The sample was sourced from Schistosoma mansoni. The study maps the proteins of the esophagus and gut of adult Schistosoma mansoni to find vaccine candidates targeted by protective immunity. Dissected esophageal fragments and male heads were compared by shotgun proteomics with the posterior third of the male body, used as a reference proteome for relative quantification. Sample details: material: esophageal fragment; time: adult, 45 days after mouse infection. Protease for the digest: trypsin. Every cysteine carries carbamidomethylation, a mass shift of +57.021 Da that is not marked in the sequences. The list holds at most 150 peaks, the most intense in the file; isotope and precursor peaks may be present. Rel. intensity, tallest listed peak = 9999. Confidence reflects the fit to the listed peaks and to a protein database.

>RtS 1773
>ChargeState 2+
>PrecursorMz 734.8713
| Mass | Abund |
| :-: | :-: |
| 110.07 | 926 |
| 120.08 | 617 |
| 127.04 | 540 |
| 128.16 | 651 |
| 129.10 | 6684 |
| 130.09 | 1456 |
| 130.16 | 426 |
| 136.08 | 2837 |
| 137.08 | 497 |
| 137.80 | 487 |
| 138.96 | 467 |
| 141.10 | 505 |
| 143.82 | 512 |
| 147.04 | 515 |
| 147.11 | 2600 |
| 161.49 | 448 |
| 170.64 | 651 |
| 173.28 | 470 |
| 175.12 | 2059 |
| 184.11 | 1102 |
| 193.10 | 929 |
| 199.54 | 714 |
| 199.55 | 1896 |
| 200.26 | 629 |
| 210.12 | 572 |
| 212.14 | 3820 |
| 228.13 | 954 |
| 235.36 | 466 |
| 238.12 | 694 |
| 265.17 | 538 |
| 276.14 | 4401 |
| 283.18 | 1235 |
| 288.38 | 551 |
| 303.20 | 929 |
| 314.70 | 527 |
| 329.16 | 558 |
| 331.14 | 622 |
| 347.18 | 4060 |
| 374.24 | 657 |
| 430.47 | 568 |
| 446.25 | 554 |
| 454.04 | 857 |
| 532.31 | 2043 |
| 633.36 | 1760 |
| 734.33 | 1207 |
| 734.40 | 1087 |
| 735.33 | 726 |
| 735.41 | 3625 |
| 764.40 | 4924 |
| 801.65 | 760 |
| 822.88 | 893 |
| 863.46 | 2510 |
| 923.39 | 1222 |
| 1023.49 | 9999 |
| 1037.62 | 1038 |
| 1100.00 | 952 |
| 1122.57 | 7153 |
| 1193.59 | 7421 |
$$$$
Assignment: M[+15.9949]KAVCVMTGTAGVK (very high, 99%)
Explained intensity: 65%
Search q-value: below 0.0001
Fragment assignments:
* 129.10 = y1-H2O
* 130.09 = y1-NH3
* 147.11 = y1
* 212.14 = b2-CH4SO
* 228.13 = internal AGV
* 276.14 = b2
* 283.18 = b3-CH4SO
* 303.20 = y3
* 329.16 = b3-H2O
* 331.14 = internal AVC
* 347.18 = b3
* 374.24 = y4
* 446.25 = b4
* 532.31 = y6
* 633.36 = y7
* 764.40 = y8
* 863.46 = y9
* 1023.49 = y10
* 1122.57 = y11
* 1193.59 = y12